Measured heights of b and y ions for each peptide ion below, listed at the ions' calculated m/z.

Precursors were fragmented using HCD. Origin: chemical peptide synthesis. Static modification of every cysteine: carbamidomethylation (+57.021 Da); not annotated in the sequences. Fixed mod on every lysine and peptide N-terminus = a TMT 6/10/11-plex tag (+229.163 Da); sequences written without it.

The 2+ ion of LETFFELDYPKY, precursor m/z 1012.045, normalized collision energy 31
* m/z = 343.254, height = 34, ann = b1+
* m/z = 472.297, height = 45, ann = b2+
* m/z = 539.339, height = 5, ann = y2+
* m/z = 573.345, height = 27, ann = b3+
* m/z = 636.392, height = 100, ann = y3+
* m/z = 720.413, height = 26, ann = b4+
* m/z = 799.455, height = 99, ann = y4+
* m/z = 867.481, height = 16, ann = b5+
* m/z = 914.482, height = 15, ann = y5+
* m/z = 921.508, height = 20, ann = b11++
* m/z = 996.524, height = 24, ann = b6+
* m/z = 1027.566, height = 12, ann = y6+
* m/z = 1109.608, height = 9, ann = b7+
* m/z = 1156.609, height = 7, ann = y7+
* m/z = 1224.635, height = 43, ann = b8+
* m/z = 1303.677, height = 6, ann = y8+
* m/z = 1387.698, height = 8, ann = b9+
* m/z = 1450.746, height = 2, ann = y9+
* m/z = 1551.793, height = 2, ann = y10+

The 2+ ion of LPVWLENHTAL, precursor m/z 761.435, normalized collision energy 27
* m/z = 304.187, height = 2, ann = y3+
* m/z = 343.254, height = 31, ann = b1+
* m/z = 441.246, height = 9, ann = y4+
* m/z = 539.375, height = 5, ann = b3+
* m/z = 555.289, height = 7, ann = y5+
* m/z = 609.845, height = 48, ann = b8++
* m/z = 660.369, height = 100, ann = b9++
* m/z = 684.331, height = 3, ann = y6+
* m/z = 695.888, height = 64, ann = b10++
* m/z = 725.455, height = 6, ann = b4+
* m/z = 797.415, height = 2, ann = y7+
* m/z = 838.539, height = 5, ann = b5+
* m/z = 967.581, height = 9, ann = b6+
* m/z = 983.495, height = 2, ann = y8+
* m/z = 1081.624, height = 12, ann = b7+
* m/z = 1179.616, height = 8, ann = y10+
* m/z = 1218.683, height = 2, ann = b8+

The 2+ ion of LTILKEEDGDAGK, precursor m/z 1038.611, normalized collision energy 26
* m/z = 343.254, height = 8, ann = b1+
* m/z = 376.276, height = 17, ann = y1+
* m/z = 433.297, height = 8, ann = y2+
* m/z = 444.302, height = 4, ann = b2+
* m/z = 504.334, height = 73, ann = y3+
* m/z = 557.386, height = 6, ann = b3+
* m/z = 670.470, height = 8, ann = b4+
* m/z = 676.383, height = 100, ann = y5+
* m/z = 700.924, height = 8, ann = b8++
* m/z = 703.880, height = 2, ann = y9++
* m/z = 760.422, height = 3, ann = y10++
* m/z = 786.948, height = 13, ann = b10++
* m/z = 791.410, height = 15, ann = y6+
* m/z = 867.488, height = 10, ann = y12++
* m/z = 920.452, height = 11, ann = y7+
* m/z = 1027.728, height = 10, ann = b5+
* m/z = 1049.495, height = 10, ann = y8+
* m/z = 1156.771, height = 9, ann = b6+
* m/z = 1285.813, height = 13, ann = b7+
* m/z = 1400.840, height = 73, ann = b8+
* m/z = 1519.837, height = 6, ann = y10+
* m/z = 1572.889, height = 45, ann = b10+

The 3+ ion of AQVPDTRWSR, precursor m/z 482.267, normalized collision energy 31
* m/z = 175.119, height = 2, ann = y1+
* m/z = 301.207, height = 2, ann = b1+
* m/z = 353.193, height = 100, ann = y5++
* m/z = 429.266, height = 7, ann = b2+
* m/z = 448.230, height = 2, ann = y3+
* m/z = 528.334, height = 6, ann = b3+
* m/z = 740.414, height = 27, ann = b5+

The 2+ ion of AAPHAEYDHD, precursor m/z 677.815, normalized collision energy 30
* m/z = 271.104, height = 100, ann = y2+
* m/z = 301.207, height = 24, ann = b1+
* m/z = 339.200, height = 14, ann = b5++
* m/z = 372.244, height = 36, ann = b2+
* m/z = 386.131, height = 40, ann = y3+
* m/z = 403.722, height = 25, ann = b6++
* m/z = 542.767, height = 71, ann = b8++
* m/z = 549.194, height = 28, ann = y4+
* m/z = 606.356, height = 26, ann = b4+
* m/z = 611.296, height = 39, ann = b9++
* m/z = 677.393, height = 30, ann = b5+
* m/z = 806.436, height = 43, ann = b6+
* m/z = 969.499, height = 25, ann = b7+
* m/z = 983.385, height = 21, ann = y8+
* m/z = 1084.526, height = 69, ann = b8+

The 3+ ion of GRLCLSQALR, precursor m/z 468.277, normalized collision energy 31
* m/z = 175.119, height = 100, ann = y1+
* m/z = 222.150, height = 19, ann = b2++
* m/z = 244.153, height = 1, ann = y4++
* m/z = 278.692, height = 7, ann = b3++
* m/z = 287.669, height = 3, ann = y5++
* m/z = 288.203, height = 6, ann = y2+
* m/z = 358.707, height = 8, ann = b4++
* m/z = 359.240, height = 15, ann = y3+
* m/z = 415.249, height = 5, ann = b5++
* m/z = 424.226, height = 1, ann = y7++
* m/z = 458.765, height = 11, ann = b6++
* m/z = 487.299, height = 18, ann = y4+
* m/z = 522.795, height = 62, ann = b7++
* m/z = 558.313, height = 95, ann = b8++
* m/z = 558.819, height = 50, ann = y9++
* m/z = 574.331, height = 47, ann = y5+
* m/z = 614.855, height = 40, ann = b9++
* m/z = 687.415, height = 17, ann = y6+
* m/z = 847.445, height = 6, ann = y7+
* m/z = 960.530, height = 5, ann = y8+
* m/z = 1044.582, height = 2, ann = b7+
* m/z = 1115.619, height = 5, ann = b8+
* m/z = 1116.631, height = 3, ann = y9+

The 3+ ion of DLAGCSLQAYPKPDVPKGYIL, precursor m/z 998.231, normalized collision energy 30
* m/z = 345.197, height = 19, ann = b1+
* m/z = 458.281, height = 13, ann = b2+
* m/z = 529.318, height = 15, ann = b3+
* m/z = 586.340, height = 6, ann = b4+
* m/z = 615.868, height = 3, ann = y9++
* m/z = 746.370, height = 6, ann = b5+
* m/z = 833.402, height = 14, ann = b6+
* m/z = 843.024, height = 100, ann = y11++
* m/z = 881.982, height = 71, ann = b12++
* m/z = 919.581, height = 30, ann = y6+
* m/z = 924.555, height = 25, ann = y12++
* m/z = 946.487, height = 17, ann = b7+
* m/z = 960.074, height = 11, ann = y13++
* m/z = 988.022, height = 71, ann = b14++
* m/z = 1018.650, height = 37, ann = y7+
* m/z = 1024.103, height = 8, ann = y14++
* m/z = 1037.556, height = 24, ann = b15++
* m/z = 1074.545, height = 15, ann = b8+
* m/z = 1145.582, height = 27, ann = b9+
* m/z = 1204.177, height = 2, ann = y17++
* m/z = 1230.729, height = 35, ann = y9+
* m/z = 1232.687, height = 10, ann = y18++
* m/z = 1268.206, height = 6, ann = y19++
* m/z = 1308.646, height = 32, ann = b10+
* m/z = 1324.748, height = 5, ann = y20++
* m/z = 1685.040, height = 17, ann = y11+

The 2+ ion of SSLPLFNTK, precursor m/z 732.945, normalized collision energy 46
* m/z = 317.202, height = 48, ann = b1+
* m/z = 376.276, height = 12, ann = y1+
* m/z = 404.234, height = 100, ann = b2+
* m/z = 477.323, height = 18, ann = y2+
* m/z = 517.318, height = 47, ann = b3+
* m/z = 591.366, height = 14, ann = y3+
* m/z = 614.371, height = 8, ann = b4+
* m/z = 727.455, height = 9, ann = b5+
* m/z = 738.435, height = 12, ann = y4+
* m/z = 851.519, height = 3, ann = y5+
* m/z = 874.524, height = 2, ann = b6+
* m/z = 948.572, height = 8, ann = y6+

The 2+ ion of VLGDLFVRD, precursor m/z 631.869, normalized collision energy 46
* m/z = 290.146, height = 5, ann = y2+
* m/z = 329.239, height = 23, ann = b1+
* m/z = 389.214, height = 3, ann = y3+
* m/z = 442.323, height = 9, ann = b2+
* m/z = 499.344, height = 6, ann = b3+
* m/z = 536.283, height = 4, ann = y4+
* m/z = 614.371, height = 100, ann = b4+
* m/z = 649.367, height = 32, ann = y5+
* m/z = 727.455, height = 30, ann = b5+
* m/z = 764.394, height = 2, ann = y6+
* m/z = 821.415, height = 4, ann = y7+
* m/z = 874.524, height = 10, ann = b6+
* m/z = 934.499, height = 7, ann = y8+
* m/z = 973.592, height = 3, ann = b7+

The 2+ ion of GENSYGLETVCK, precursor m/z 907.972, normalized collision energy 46
* m/z = 287.192, height = 58, ann = b1+
* m/z = 376.276, height = 53, ann = y1+
* m/z = 416.234, height = 100, ann = b2+
* m/z = 530.277, height = 92, ann = b3+
* m/z = 536.306, height = 62, ann = y2+
* m/z = 617.309, height = 87, ann = b4+
* m/z = 635.375, height = 19, ann = y3+
* m/z = 736.422, height = 15, ann = y4+
* m/z = 780.373, height = 49, ann = b5+
* m/z = 837.394, height = 96, ann = b6+
* m/z = 865.465, height = 6, ann = y5+
* m/z = 950.478, height = 27, ann = b7+
* m/z = 978.549, height = 2, ann = y6+
* m/z = 1035.571, height = 4, ann = y7+
* m/z = 1079.521, height = 26, ann = b8+
* m/z = 1180.568, height = 5, ann = b9+

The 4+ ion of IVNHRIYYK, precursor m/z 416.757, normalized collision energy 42
* m/z = 283.847, height = 13, ann = b5+++
* m/z = 343.254, height = 74, ann = b1+
* m/z = 347.216, height = 8, ann = b4++
* m/z = 370.220, height = 2, ann = y6+++
* m/z = 376.276, height = 100, ann = y1+
* m/z = 408.247, height = 11, ann = y4++
* m/z = 425.266, height = 42, ann = b5++
* m/z = 442.323, height = 26, ann = b2+
* m/z = 481.809, height = 6, ann = b6++
* m/z = 486.297, height = 7, ann = y5++
* m/z = 539.339, height = 34, ann = y2+
* m/z = 554.827, height = 7, ann = y6++
* m/z = 556.366, height = 24, ann = b3+
* m/z = 563.340, height = 1, ann = b7++
* m/z = 611.848, height = 3, ann = y7++
* m/z = 661.383, height = 2, ann = y8++
* m/z = 693.424, height = 7, ann = b4+
* m/z = 702.402, height = 8, ann = y3+
* m/z = 815.486, height = 5, ann = y4+

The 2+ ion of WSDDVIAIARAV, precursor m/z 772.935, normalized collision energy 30
* m/z = 345.224, height = 5, ann = y3+
* m/z = 416.250, height = 61, ann = b1+
* m/z = 503.282, height = 8, ann = b2+
* m/z = 529.346, height = 9, ann = y5+
* m/z = 565.314, height = 14, ann = y11++
* m/z = 600.383, height = 17, ann = y6+
* m/z = 618.308, height = 89, ann = b3+
* m/z = 678.877, height = 82, ann = b10++
* m/z = 713.467, height = 16, ann = y7+
* m/z = 714.396, height = 41, ann = b11++
* m/z = 733.335, height = 100, ann = b4+
* m/z = 812.535, height = 100, ann = y8+
* m/z = 832.404, height = 43, ann = b5+
* m/z = 927.562, height = 74, ann = y9+
* m/z = 945.488, height = 32, ann = b6+
* m/z = 1016.525, height = 43, ann = b7+
* m/z = 1042.589, height = 12, ann = y10+
* m/z = 1129.609, height = 75, ann = b8+
* m/z = 1200.646, height = 8, ann = b9+

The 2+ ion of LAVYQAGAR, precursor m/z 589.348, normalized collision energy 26
* m/z = 175.119, height = 38, ann = y1+
* m/z = 343.254, height = 65, ann = b1+
* m/z = 414.291, height = 26, ann = b2+
* m/z = 502.273, height = 7, ann = y5+
* m/z = 513.360, height = 35, ann = b3+
* m/z = 665.337, height = 22, ann = y6+
* m/z = 676.423, height = 21, ann = b4+
* m/z = 764.405, height = 27, ann = y7+
* m/z = 804.482, height = 32, ann = b5+
* m/z = 835.442, height = 100, ann = y8+
* m/z = 875.519, height = 30, ann = b6+
* m/z = 932.540, height = 20, ann = b7+
* m/z = 1003.577, height = 33, ann = b8+

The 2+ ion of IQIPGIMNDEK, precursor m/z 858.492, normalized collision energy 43
* m/z = 343.254, height = 56, ann = b1+
* m/z = 376.276, height = 18, ann = y1+
* m/z = 471.313, height = 100, ann = b2+
* m/z = 505.318, height = 22, ann = y2+
* m/z = 584.397, height = 14, ann = b3+
* m/z = 620.345, height = 5, ann = y3+
* m/z = 734.388, height = 5, ann = y4+
* m/z = 738.471, height = 3, ann = b5+
* m/z = 851.555, height = 1, ann = b6+
* m/z = 865.429, height = 5, ann = y5+
* m/z = 978.513, height = 2, ann = y6+
* m/z = 1035.534, height = 2, ann = y7+
* m/z = 1132.587, height = 13, ann = y8+